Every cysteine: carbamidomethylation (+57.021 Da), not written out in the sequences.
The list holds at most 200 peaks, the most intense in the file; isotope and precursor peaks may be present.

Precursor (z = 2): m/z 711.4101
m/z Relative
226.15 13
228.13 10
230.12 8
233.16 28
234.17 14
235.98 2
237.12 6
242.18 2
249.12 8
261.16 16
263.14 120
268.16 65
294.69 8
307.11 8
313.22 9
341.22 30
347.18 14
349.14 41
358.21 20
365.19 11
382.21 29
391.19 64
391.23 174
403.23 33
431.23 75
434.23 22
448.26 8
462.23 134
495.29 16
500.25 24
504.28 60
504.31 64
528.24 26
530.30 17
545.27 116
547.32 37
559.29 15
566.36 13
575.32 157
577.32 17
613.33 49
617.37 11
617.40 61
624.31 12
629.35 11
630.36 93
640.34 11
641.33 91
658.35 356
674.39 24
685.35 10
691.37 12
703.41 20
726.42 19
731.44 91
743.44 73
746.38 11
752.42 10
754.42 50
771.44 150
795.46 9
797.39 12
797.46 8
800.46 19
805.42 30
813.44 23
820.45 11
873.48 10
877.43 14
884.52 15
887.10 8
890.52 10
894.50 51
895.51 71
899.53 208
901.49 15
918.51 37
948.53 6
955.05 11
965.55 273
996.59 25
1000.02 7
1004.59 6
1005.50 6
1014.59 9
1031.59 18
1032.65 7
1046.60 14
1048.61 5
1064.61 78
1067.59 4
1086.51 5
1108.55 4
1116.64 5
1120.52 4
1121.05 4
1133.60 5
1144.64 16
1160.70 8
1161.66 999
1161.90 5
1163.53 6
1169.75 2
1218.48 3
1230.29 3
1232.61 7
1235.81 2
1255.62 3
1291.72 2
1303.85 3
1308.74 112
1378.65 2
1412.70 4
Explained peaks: y(2) at 263.14 | y(3) at 391.23 | y(4) at 504.31 | y(5) at 617.40 | y(6) at 731.44 | y(7) at 894.50 | y(8) at 965.55 | y(9) at 1064.61 | y(10) at 1161.66 | y(11) at 1308.74 | b(2) at 261.16 | b(3) at 358.21 | b(6) at 691.37 | b(7) at 805.42 | b(8) at 918.51 | b(9) at 1031.59 | y(8)-NH3 at 948.53 | y(10)-NH3 at 1144.64 | y(11)-NH3 at 1291.72 | b(8)-NH3 at 901.49 | a(2) at 233.16 | internal-KP at 226.15 | internal-PVA at 268.16 | internal-NLI at 341.22 | internal-YNL at 391.19 | internal-PVAY at 431.23 | internal-AYNL at 462.23 | internal-YNLI at 504.28 | internal-PVAYN at 545.27 | internal-PVAYNL at 658.35
Top candidate: LFPVAYNLIKPF [secure, 99%]
Theoretical neutral mass: 1420.8119 Da; Precursor mass error: -4.4 ppm; Bond coverage: 10 of 11; Protein: SEC14-like protein 2 (Sec14l2, Q99J08); Protein positions: 197-208; Observed mass: 1420.806 Da; Residues the ladder does not order: P11-F12

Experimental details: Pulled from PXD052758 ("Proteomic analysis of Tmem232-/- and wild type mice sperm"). The sample analysed here came from Mus musculus. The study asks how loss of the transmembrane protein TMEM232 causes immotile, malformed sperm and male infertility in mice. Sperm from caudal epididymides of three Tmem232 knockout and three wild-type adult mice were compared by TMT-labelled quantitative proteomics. Recorded for this sample: material: sperm from caudal epididymis; time: 8 weeks old; multiplexed genotypes: Tmem232 knockout and wild type. Proteolysis was carried out with trypsin. The spectra were recorded on timsTOF Pro. Processing: isotope clusters collapsed and converted to charge 1; other peaks left as measured.